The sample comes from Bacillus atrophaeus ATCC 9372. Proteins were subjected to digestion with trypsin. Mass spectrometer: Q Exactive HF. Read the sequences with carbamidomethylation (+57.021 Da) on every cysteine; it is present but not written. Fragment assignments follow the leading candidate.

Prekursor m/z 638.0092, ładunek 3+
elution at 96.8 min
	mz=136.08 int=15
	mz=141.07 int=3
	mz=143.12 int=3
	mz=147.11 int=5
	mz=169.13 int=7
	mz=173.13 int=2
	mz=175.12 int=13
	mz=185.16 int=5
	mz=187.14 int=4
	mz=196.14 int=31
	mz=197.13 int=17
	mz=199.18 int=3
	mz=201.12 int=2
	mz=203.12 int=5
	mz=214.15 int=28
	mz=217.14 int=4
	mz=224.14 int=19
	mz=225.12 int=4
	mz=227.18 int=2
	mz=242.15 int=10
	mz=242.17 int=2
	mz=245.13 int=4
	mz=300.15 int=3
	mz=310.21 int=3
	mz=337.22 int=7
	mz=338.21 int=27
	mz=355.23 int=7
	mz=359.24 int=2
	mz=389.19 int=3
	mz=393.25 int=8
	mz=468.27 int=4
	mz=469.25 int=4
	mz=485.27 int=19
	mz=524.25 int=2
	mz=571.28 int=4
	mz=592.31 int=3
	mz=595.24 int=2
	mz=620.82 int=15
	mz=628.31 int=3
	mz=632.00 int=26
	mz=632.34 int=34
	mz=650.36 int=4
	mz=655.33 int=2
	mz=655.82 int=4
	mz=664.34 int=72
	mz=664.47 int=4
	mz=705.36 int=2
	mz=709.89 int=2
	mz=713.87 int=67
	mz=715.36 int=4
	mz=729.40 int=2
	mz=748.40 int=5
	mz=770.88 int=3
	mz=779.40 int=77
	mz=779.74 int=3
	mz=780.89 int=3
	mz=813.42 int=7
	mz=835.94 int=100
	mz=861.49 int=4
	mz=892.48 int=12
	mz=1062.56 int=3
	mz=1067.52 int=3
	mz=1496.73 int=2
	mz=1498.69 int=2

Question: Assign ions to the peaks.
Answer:
- y1, 175.12
- y3, 359.24
- y5, 650.36
- y6, 813.42
- y7 2+, 485.27
- y9 2+, 592.31
- y10 2+, 620.82
- y11 2+, 664.34
- y12 2+, 713.87
- y13 2+, 779.40
- y14 2+, 835.94
- y15 2+, 892.48
- b2, 242.15
- b3, 355.23
- b7, 729.40
- y8-NH3, 1067.52
- y11-H2O 2+, 655.33
- y11-NH3 2+, 655.82
- y12-NH3 2+, 705.36
- y13-NH3 2+, 770.88
- b2-H2O, 224.14
- b2-NH3, 225.12
- b3-H2O, 337.22
- b3-NH3, 338.21
- b4-H2O, 468.27
- b4-NH3, 469.25
- a2, 214.15
- precursor-H2O 3+, 632.00
- precursor-NH3 3+, 632.34
- internal LL-CO, 199.18
- internal LM-CO, 217.14
- internal LL, 227.18
- internal LM, 245.13
- immonium Y, 136.08

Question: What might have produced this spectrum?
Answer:
1) QLLMVSGVDRYYQIAR 0.99

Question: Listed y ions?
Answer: y1, y3, y5, y6, y7, y9, y10, y11, y12, y13, y14 and y15.

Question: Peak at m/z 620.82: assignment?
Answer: Identity of m/z 620.82: y10 2+ - the last 10 residues (GVDRYYQIAR), charge 2+.